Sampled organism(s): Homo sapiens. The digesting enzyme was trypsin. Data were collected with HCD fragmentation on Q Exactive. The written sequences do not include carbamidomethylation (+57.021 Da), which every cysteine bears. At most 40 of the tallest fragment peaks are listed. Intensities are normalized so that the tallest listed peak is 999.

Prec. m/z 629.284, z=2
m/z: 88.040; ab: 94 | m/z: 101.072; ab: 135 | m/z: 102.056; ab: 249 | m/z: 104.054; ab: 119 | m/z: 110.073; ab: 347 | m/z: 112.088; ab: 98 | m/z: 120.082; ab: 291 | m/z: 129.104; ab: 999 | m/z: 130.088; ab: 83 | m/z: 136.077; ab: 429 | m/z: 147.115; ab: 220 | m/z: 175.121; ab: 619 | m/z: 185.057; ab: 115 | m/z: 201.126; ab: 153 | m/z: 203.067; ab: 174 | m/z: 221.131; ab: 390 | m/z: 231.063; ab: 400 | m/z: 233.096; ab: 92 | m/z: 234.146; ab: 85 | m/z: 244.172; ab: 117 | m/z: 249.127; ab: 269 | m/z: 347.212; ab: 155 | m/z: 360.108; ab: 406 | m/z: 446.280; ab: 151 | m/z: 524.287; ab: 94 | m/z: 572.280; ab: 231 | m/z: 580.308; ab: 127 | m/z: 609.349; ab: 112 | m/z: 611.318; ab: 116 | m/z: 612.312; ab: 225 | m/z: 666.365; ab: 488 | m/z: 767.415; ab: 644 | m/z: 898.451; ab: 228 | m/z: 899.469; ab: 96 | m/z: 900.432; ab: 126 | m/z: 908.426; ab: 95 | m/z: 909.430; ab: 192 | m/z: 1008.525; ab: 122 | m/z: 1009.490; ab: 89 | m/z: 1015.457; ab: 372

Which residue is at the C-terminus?
Arginine, R.

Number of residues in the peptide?
11 residues.

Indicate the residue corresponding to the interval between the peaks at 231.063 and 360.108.
They sit 129.045 apart, and that matches glutamate (E) (residue mass 129.043).

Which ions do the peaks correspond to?
y7 767.42
y1 175.12
y6 666.37
imm. Y 136.08
b3 360.11
b2 231.06
imm. E 102.06
y8 898.45
a2 203.07
y3 347.21
y4 446.28
imm. M 104.05
y5 609.35
imm. R-NH3 112.09
a1 88.04
internal MT 233.10
y9-H2O 1009.49

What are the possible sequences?
#1 DDEMTGYVATR 0.99

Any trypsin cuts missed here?
Missed sites: 0.